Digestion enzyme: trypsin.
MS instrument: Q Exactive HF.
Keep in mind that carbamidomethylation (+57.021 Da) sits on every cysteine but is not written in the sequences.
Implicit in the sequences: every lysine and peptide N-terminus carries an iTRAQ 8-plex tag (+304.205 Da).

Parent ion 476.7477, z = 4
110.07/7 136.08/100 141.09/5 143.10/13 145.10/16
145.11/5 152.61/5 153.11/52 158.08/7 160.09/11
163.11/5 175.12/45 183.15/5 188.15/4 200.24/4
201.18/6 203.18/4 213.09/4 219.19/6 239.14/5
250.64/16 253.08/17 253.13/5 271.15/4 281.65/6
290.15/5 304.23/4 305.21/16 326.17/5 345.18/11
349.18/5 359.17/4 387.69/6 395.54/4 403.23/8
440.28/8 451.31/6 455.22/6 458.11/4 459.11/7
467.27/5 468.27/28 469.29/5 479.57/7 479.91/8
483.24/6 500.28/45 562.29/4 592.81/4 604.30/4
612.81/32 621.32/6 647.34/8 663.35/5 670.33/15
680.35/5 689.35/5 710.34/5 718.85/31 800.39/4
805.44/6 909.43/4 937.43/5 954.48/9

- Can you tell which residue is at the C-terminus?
  R (arginine).

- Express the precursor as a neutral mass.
  Subtract 1.00728 from the m/z and multiply the result by 4: 1902.962 Da.

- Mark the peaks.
  immonium H 110.07
immonium Y 136.08
y1 175.12
internal PD 213.09
y4^2 250.64
internal NR 271.15
y2 290.15
whole tag 305.21
internal PLD 326.17
b7^3 395.54
y3 403.23
a1 440.28
b1 468.27
y12^3 479.57
y12^3+i 479.91
y4 500.28
b7^2 592.81
y10-17^2 604.30
y10^2 612.81
b8^2 621.32
y5 663.35
y11^2 670.33
b3 680.35
y12-17^2 710.34
y12^2 718.85
y8 954.48

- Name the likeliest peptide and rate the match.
  YPDNRPHGYPLDR
Chance of being right: 99%
Competing matches: nothing close

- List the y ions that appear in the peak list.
  y1, y2, y3, y4, y5, y8, y10, y11 and y12.

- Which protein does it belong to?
  Hemocyanin subunit L2 (C7M84_018733, A0A423SGU8), residues 1294 to 1306 (not unique: other genes encoding it, 19).

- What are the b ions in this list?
  b1, b3, b7 and b8.